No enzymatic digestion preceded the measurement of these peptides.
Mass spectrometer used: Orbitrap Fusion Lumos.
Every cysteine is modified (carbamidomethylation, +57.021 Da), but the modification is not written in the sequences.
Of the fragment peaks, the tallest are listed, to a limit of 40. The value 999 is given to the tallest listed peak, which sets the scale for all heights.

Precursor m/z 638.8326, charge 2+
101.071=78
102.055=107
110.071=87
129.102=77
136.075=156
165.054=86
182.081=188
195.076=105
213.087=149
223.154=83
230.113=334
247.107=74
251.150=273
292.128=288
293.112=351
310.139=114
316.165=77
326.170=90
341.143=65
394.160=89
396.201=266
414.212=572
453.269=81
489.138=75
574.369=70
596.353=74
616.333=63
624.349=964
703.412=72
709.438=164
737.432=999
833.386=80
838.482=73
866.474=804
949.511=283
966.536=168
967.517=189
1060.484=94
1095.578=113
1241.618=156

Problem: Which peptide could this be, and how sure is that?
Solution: {"HLYPLIETQY": "99%"}

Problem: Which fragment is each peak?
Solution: [(101.07, "imm Q"), (102.06, "imm E"), (110.07, "imm H"), (136.08, "imm Y"), (182.08, "y1"), (223.15, "a2"), (230.11, "internal TQ"), (251.15, "b2"), (292.13, "y2-H2O"), (293.11, "y2-NH3"), (310.14, "y2"), (394.16, "y3-NH3"), (396.20, "b3-H2O"), (414.21, "b3"), (453.27, "internal PLIE"), (596.35, "a5"), (624.35, "b5"), (709.44, "a6"), (737.43, "b6"), (838.48, "a7"), (866.47, "b7"), (949.51, "b8-H2O"), (967.52, "b8"), (1095.58, "b9")]

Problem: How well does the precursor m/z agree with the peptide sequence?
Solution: With a calculated m/z of 638.8322, the error comes to +0.6 ppm.